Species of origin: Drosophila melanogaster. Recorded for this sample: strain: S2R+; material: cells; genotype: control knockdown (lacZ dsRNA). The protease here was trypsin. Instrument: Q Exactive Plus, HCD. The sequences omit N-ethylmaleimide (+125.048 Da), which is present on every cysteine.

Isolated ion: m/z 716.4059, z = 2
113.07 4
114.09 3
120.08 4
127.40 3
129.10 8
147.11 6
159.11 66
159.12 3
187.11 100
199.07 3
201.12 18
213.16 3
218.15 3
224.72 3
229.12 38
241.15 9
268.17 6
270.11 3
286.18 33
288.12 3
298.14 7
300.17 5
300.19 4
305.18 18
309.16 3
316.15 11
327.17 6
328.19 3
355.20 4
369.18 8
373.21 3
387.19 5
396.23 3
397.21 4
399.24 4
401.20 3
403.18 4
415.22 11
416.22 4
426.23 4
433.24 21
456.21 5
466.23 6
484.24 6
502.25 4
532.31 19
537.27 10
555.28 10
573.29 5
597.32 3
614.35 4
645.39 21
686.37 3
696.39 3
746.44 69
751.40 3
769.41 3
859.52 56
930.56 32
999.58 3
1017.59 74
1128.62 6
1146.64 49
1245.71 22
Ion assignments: b2 at 187.11; y10 at 1017.59; y7 at 746.44; a2 at 159.11; y8 at 859.52; y11 at 1146.64; internal VE at 229.12; b3 at 286.18; y9 at 930.56; y12 at 1245.71; y6 at 645.39; y4 at 433.24; y5 at 532.31; y2-NH3 at 201.12; y3 at 305.18; b4 at 415.22; internal VES at 316.15; b6-H2O at 555.28; y1-H2O at 129.10; internal VES-H2O at 298.14; y1 at 147.11; b5-H2O at 484.24; y11-H2O at 1128.62; b3-H2O at 268.17; b6 at 573.29; internal VESA at 387.19; y4-NH3 at 416.22; y12-H2O²⁺ at 614.35; b4-H2O at 397.21; b5 at 502.25; internal VVE at 328.19; internal ESA-H2O at 270.11; y2 at 218.15; b10 at 999.58; b7 at 686.37; internal ESA at 288.12; internal SAIT at 373.21; internal LV at 213.16; b8-H2O at 769.41; internal ESAI at 401.20
Matches: {"SVVESAITLVQSAK": "very strong, 99%"}
Formula: C62H110N16O22; Monoisotopic mass: 1430.7981 Da; Matched intensity: 88%; Backbone bonds with an ion: 12 of 13; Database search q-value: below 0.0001; Stretches of unproven order: S1-V2